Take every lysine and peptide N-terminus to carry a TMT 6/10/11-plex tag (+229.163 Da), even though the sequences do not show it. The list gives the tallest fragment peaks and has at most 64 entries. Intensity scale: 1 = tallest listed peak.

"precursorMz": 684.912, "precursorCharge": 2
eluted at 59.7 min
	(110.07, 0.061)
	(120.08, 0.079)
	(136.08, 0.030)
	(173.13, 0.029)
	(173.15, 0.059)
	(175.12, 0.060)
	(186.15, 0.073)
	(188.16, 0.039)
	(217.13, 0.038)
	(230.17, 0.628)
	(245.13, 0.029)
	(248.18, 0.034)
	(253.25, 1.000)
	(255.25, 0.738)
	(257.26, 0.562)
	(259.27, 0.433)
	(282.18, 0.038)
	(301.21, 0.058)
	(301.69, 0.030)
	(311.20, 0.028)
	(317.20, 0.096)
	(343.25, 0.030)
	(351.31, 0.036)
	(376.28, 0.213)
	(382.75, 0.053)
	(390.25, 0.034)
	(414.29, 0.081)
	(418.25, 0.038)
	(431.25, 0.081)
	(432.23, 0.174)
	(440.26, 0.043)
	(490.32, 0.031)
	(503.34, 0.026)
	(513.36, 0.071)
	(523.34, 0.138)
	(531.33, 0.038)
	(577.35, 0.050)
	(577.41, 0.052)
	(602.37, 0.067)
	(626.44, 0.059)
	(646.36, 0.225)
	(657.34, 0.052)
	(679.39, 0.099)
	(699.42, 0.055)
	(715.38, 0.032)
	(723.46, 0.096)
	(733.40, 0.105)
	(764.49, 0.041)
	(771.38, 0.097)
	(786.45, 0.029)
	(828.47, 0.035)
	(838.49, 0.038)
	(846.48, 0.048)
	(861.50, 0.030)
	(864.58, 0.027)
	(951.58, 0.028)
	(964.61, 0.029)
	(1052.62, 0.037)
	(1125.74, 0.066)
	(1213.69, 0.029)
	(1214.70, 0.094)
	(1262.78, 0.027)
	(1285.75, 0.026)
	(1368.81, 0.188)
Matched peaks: y1 +K (376.28) | y2 +F (523.34) | y4 +SI (723.46) | y5 +D (838.49) | y6 +L (951.58) | y7 +T (1052.62) | b1 +S (317.20) | b2 +T (418.25) | b3 +L (531.33) | b4 +D (646.36) | b5 +S (733.40) | b6 +I (846.48) | b5-H2O (715.38) | b6-H2O (828.47) | a2 (390.25) | a3 (503.34) | precursor (1368.81) | Imm-F (120.08) | tag ion (230.17)
Interpretation: STLDSIFK
Confidence: near certain, 99%
Formula: C57[13C]8H107N11[15N]2O18; Explained intensity: 30%; Precursor neutral mass: 1367.809 Da

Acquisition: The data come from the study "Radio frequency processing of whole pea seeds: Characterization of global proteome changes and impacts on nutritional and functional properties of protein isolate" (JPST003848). The sample derives from Lathyrus oleraceus subsp. oleraceus. The sample: material: seed protein isolate. Protease: trypsin. Mass spectrometer used: Q Exactive.